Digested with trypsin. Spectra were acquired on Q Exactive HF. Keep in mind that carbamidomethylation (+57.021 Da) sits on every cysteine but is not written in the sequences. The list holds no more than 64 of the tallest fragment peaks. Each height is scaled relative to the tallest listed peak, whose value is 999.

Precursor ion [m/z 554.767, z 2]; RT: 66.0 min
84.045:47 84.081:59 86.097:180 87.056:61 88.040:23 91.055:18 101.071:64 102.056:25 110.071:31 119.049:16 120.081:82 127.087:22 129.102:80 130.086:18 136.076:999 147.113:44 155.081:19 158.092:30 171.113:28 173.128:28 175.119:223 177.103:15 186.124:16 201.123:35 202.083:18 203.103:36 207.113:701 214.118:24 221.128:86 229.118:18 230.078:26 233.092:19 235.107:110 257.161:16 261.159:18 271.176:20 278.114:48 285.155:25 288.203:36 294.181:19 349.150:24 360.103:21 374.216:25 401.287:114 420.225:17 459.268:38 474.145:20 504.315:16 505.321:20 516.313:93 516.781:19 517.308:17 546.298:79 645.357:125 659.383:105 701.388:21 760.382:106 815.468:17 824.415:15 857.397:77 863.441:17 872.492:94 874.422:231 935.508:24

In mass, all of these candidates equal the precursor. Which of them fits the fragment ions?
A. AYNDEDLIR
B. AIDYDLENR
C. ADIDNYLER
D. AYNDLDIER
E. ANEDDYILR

Candidate A. The matched b and y ions number 9 for A, 1 for B, 1 for C, 6 for D and 3 for E.

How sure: very high, 99%
Peak identities:
mz,ion
84.05,immonium E-H2O
86.10,immonium L/I
87.06,immonium N
88.04,immonium D
102.06,immonium E
136.08,immonium Y
158.09,y1-NH3
175.12,y1
201.12,internal DL-CO
202.08,internal ND-CO
207.11,a2
229.12,internal DL
230.08,internal ND
235.11,b2
271.18,y2-NH3
278.11,internal YN
288.20,y2
349.15,b3
360.10,internal DED
401.29,y3
474.15,internal NDED
516.31,y4
645.36,y5
760.38,y6
857.40,y7-NH3
874.42,y7
Likely also present: AYGGVLSGGAVR, charge 2, m/z 553.80; its peaks: y5 459.27, y6 546.30, y7 659.38, y9 815.47, y10 872.49